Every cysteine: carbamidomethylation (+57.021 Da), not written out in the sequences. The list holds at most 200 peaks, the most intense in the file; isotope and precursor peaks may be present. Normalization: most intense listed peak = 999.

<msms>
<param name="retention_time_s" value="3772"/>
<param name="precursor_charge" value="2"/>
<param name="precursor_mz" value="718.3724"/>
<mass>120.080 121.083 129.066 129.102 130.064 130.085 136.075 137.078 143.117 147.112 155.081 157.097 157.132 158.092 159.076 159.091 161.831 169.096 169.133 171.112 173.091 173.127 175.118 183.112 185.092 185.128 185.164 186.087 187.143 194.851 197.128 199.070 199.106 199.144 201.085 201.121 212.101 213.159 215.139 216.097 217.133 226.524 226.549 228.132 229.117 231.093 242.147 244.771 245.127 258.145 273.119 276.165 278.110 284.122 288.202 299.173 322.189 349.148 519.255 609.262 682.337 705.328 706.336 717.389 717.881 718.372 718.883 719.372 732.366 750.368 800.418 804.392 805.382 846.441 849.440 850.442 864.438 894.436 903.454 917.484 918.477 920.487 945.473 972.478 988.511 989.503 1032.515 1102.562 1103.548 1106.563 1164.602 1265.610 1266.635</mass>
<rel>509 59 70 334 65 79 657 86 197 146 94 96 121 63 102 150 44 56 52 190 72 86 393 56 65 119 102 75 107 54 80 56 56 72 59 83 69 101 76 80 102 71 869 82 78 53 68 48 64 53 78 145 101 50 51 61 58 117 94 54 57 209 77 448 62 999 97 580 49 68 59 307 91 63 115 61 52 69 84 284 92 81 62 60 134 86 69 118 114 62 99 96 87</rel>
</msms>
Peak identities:
| m/z | ion |
|---|---|
| 158.092 | y1-NH3 |
| 159.091 | imm(W) |
| 169.133 | a2 |
| 175.118 | y1 |
| 197.128 | b2 |
| 276.165 | y2 |
| 519.255 | y4 |
| 705.328 | y5 |
| 706.336 | y5+i |
| 718.372 | prec^2 |
| 804.392 | y6 |
| 917.484 | b8 |
| 988.511 | y8 |
| 1102.562 | y9 |
Putative peptide: PVHNAIVWQDTR (0.90)
Mods: none; Chemical formula: C64H98N20O18; Mass error: -4.6 ppm; Explained intensity: 25%; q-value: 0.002; Specificity: one end was not made by the enzyme

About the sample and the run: Experimental condition: material: tomb wall material. Enzyme: trypsin. Instrument for these spectra: Orbitrap Exploris 480.